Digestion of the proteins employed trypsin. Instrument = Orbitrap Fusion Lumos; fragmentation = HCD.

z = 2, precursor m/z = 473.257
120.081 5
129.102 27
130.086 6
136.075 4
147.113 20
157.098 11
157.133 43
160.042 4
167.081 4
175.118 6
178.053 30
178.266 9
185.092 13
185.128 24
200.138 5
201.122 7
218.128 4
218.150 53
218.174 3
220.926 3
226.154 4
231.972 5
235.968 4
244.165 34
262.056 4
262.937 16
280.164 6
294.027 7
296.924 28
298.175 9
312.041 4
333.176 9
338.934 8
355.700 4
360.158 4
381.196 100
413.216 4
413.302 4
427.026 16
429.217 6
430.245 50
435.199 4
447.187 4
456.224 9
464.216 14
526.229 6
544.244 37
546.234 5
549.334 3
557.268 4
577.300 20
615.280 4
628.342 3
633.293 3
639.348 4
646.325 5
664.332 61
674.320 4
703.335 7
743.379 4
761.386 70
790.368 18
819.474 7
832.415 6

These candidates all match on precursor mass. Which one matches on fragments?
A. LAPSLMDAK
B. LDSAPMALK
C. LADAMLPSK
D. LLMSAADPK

A, which is LAPSLMDAK.

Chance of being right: 99%
Ion assignments:
147.11,y1+
218.15,y2+
333.18,y3+
464.22,y4+
577.30,y5+
664.33,y6+
761.39,y7+
381.20,y7++
832.42,y8+
185.13,b2+
129.10,y1-H2O+
130.09,y1-NH3+
200.14,y2-H2O+
201.12,y2-NH3+
447.19,y4-NH3+
646.33,y6-H2O+
743.38,y7-H2O+
157.13,a2+
157.10,int PS-CO
167.08,int PS-H2O
185.09,int PS
280.16,int PSL-H2O
298.18,int PSL
360.16,int LMD
429.22,int PSLM
544.24,int PSLMD
615.28,int PSLMDA